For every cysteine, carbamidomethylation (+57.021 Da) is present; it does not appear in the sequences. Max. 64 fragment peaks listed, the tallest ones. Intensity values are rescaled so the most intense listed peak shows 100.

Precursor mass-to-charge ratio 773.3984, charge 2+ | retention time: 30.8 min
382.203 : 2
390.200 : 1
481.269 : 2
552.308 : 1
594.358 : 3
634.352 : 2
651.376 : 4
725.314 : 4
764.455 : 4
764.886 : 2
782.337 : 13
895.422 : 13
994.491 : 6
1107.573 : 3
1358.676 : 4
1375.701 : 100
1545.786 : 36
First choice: GIPGNLVLGGYDQSR
Match confidence: 0.90
Elemental formula: C67H108N20O22 | Calculated monoisotopic mass: 1544.7947 Da | Error: -8.1 ppm | Protein match: Peptidase A1 domain-containing protein (PDIGIT_LOCUS2820, A0A9W4U7X2) | Location: 201-215 | Organism: Periconia digitata | Neutral mass: 1544.782 Da | Residues whose order the peaks leave open: G1-I2, P3-N5, G10-D12, Q13-R15
Labelled peaks: 382.203 (int IPGN), 390.200 (y3), 552.308 (b6), 594.358 (int PGNLVL), 634.352 (b7-NH3), 651.376 (b7), 725.314 (y6), 764.455 (b8), 764.886 (p-NH3++), 782.337 (y7), 895.422 (y8), 994.491 (y9), 1107.573 (y10), 1358.676 (y13-NH3), 1375.701 (y13), 1545.786 (p)

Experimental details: The sample comes from Periconia digitata. Experimental condition: strain: Y3 (CNCM I-4278); material: mycelium. Peptides were produced with trypsin as the protease. The experiment used timsTOF Pro as its mass spectrometer.